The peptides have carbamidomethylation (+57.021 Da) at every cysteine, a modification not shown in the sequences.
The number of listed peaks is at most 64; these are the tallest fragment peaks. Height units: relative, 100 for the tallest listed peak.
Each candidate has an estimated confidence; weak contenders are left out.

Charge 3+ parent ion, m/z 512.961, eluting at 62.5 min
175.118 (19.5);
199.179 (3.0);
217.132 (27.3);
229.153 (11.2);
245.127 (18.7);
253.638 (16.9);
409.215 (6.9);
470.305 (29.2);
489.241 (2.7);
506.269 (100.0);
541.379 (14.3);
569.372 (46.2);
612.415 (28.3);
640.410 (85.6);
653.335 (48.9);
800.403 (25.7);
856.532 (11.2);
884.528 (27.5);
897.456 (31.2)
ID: RITVVAPFFPYAR
Estimated probability: 99%
Modifications: none
Calculated monoisotopic mass: 1535.8613 Da
Cleavages seen: 8 of 12
Neutral mass: 1535.861 Da
Order taken from the database: R1-V4, Y11-A12
Peak identities:
y1	175.118
y4-NH3++	245.127
y4++	253.638
y3	409.215
b4	470.305
y4-NH3	489.241
y4	506.269
a5	541.379
b5	569.372
a6	612.415
b6	640.410
y5	653.335
y6	800.403
a8	856.532
b8	884.528
y7	897.456

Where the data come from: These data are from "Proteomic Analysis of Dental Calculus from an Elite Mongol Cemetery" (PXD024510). The sample: organism: Homo sapiens; material: dental calculus (archaeological); extract: SP3 protein extraction, trypsin digest. The sample was digested using trypsin. Note that the instrument was Q Exactive.